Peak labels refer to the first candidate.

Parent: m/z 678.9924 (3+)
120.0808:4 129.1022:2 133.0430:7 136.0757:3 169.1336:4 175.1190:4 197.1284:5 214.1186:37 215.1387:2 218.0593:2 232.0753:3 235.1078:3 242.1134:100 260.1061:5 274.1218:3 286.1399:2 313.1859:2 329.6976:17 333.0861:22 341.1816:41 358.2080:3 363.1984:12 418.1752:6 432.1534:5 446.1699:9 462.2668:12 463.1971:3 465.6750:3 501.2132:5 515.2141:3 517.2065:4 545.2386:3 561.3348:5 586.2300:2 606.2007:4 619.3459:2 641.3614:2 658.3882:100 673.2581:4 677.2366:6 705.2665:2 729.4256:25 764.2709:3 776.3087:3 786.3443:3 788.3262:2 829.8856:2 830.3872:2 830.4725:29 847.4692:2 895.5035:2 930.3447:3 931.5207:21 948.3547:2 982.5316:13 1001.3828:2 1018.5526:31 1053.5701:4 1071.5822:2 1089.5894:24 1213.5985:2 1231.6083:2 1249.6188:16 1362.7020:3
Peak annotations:
* 658.39 = y6
* 242.11 = b3
* 341.18 = b4
* 214.12 = a3
* 1018.55 = y10
* 830.47 = y8
* 729.43 = y7
* 1089.59 = y11
* 333.09 = int C[+57.0215]GD
* 931.52 = y9
* 329.70 = y6(2+)
* 1249.62 = y12
* 363.20 = y3
* 462.27 = y4
* 446.17 = int C[+57.0215]GDL
* 133.04 = immonium C(cam)
* 260.11 = int VC[+57.0215]
* 432.15 = int VC[+57.0215]GD
* 501.21 = b5
* 197.13 = int PV
* 561.33 = y5
* 175.12 = y1
* 673.26 = b7
* 169.13 = int PV-28
* 786.34 = b8
* 232.08 = int C[+57.0215]A
* 1362.70 = y13
* 274.12 = int LC[+57.0215]
* 313.19 = a4
* 1071.58 = y11-18
* 218.06 = int C[+57.0215]G
* 641.36 = y6-17
* 1231.61 = y12-18
* 286.14 = int GDL
Matches:
* [+27.9949]-GGVVC[+57.0215]GDLC[+57.0215]ASTTAPVVSTR	strong, 90%
Formula: C82H139N25O31S2
Theoretical neutral mass: 2033.9510 Da
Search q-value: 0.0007
Species: Homo sapiens

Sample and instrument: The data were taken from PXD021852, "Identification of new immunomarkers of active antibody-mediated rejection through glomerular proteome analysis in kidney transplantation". The sample under study is from Homo sapiens. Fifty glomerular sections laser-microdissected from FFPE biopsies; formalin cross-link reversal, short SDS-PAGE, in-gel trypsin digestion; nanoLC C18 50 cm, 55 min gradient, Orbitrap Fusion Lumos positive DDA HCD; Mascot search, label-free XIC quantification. Sample details: material: laser-microdissected glomeruli from FFPE kidney allograft biopsy. Proteins were proteolysed with trypsin. The experiment used Orbitrap Fusion Lumos as its mass spectrometer.